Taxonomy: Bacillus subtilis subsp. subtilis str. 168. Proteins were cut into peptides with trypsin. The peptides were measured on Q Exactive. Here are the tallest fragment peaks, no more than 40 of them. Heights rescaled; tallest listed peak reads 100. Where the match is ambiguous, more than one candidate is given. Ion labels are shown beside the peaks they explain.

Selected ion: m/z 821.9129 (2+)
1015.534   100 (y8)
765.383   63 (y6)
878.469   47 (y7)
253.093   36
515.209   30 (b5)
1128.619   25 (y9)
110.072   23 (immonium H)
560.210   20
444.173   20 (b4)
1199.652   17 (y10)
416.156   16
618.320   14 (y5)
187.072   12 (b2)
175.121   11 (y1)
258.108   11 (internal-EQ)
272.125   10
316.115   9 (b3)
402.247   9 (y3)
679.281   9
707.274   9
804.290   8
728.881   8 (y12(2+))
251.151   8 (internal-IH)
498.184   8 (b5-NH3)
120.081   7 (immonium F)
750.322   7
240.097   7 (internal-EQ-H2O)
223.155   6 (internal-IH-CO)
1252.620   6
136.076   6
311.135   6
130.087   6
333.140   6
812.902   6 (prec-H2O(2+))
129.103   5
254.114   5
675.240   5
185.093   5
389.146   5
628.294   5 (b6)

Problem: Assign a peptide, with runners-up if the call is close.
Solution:
- ADEQAIHIFSENLR, probability 99%